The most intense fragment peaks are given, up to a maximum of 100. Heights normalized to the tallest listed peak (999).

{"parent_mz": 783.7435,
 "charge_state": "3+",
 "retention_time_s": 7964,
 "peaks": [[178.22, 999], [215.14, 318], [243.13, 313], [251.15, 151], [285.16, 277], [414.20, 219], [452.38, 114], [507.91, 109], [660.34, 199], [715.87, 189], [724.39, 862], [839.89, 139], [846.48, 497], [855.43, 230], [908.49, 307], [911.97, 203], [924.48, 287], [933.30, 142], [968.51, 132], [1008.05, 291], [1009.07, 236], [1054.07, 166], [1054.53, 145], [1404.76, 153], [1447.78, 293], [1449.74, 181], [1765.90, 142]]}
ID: IEGNLIFDPNNYLPKETMLK
Estimated confidence: 0.90
PTMs: none; Error: +0.0 ppm; Share of listed intensity explained: 51%; Bond coverage: 6 of 19; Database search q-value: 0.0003; Order not shown by the fragments: I1-E2, G3-N4, F7-D8, P9-L13, P14-K20
Fragment assignments: 215.14 a2, 243.13 b2, 285.16 internal GNL, 414.20 b4, 715.87 y12-17(2+), 724.39 y12(2+), 846.48 y7, 855.43 y14(2+), 911.97 y15(2+), 968.51 y16(2+), 1054.07 y18(2+), 1447.78 y12

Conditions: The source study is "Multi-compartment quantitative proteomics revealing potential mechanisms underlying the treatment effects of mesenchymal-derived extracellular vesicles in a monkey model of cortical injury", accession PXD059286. In terms of species, the sample is from Macaca mulatta. Digestion protease: trypsin. Fragmentation by HCD; spectra measured on Orbitrap Fusion Lumos.